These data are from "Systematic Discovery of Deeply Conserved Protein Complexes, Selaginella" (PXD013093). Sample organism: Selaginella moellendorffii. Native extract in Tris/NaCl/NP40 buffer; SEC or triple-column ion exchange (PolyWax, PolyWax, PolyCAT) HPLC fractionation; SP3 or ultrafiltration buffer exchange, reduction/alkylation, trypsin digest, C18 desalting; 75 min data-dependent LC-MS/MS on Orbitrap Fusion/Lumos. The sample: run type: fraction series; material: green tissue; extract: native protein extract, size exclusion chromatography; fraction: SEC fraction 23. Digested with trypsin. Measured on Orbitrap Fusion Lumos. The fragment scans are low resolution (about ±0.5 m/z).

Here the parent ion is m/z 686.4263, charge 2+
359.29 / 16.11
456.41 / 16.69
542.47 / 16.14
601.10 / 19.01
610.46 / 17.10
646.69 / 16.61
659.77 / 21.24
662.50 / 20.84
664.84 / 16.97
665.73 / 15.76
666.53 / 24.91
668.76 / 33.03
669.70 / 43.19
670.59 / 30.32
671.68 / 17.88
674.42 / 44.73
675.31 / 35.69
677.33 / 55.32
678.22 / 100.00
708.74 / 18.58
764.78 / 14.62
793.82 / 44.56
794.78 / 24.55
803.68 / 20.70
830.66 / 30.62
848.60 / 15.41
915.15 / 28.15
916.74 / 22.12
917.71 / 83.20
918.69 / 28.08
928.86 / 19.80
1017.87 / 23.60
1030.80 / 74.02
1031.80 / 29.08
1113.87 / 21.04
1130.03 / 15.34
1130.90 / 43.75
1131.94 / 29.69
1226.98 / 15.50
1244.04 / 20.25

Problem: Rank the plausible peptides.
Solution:
1. KILTIEEATILK, 0.99

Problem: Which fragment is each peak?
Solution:
- 456.41: b4
- 674.42: y6
- 677.33: precursor-H2O++
- 803.68: y7
- 916.74: y8
- 1017.87: y9
- 1113.87: y10-NH3
- 1130.90: y10
- 1131.94: y10 M+1
- 1226.98: y11-NH3
- 1244.04: y11

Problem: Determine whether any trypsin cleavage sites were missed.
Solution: 1 (after K1).

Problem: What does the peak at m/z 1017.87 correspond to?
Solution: The ion at m/z 1017.87 is y9, corresponding to the last 9 residues (TIEEATILK), charge 1+.